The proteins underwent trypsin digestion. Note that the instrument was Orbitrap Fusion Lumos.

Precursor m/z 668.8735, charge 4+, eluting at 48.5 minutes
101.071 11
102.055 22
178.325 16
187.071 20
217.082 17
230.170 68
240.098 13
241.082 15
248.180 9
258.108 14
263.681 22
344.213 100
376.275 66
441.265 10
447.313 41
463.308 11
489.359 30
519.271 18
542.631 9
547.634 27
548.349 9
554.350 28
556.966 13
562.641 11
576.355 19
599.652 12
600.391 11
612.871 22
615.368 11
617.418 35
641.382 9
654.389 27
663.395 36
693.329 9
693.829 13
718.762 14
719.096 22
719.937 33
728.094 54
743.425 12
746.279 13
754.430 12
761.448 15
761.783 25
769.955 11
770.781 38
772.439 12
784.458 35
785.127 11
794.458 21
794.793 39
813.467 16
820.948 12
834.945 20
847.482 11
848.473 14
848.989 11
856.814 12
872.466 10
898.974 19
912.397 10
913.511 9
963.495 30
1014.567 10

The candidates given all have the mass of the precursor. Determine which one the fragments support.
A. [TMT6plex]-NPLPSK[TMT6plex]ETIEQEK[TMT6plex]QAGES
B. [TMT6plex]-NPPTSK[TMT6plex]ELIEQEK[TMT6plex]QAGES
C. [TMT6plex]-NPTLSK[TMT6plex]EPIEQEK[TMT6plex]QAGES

A, i.e. [TMT6plex]-NPLPSK[TMT6plex]ETIEQEK[TMT6plex]QAGES. Matched b and y ions by option: 13 for A, 10 for B and 10 for C.

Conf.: confident
Fragment assignments:
848.473 → y6
344.213 → b1
441.265 → b2
554.350 → b3
548.349 → b6^2
612.871 → b7^2
663.395 → b8^2
719.937 → b9^2
784.458 → b10^2
728.094 → b13^3
770.781 → b14^3
794.458 → b15^3
813.467 → b16^3
217.082 → y2-H2O
654.389 → b8-H2O^2
240.098 → int. AGE-H2O
258.108 → int. AGE
615.368 → int. QEK[TMT6plex]
743.425 → int. QEK[TMT6plex]Q
772.439 → int. PSK[TMT6plex]ET
101.071 → imm(Q)
102.055 → imm(E)
230.170 → intact tag
794.793 → b15^3 M+1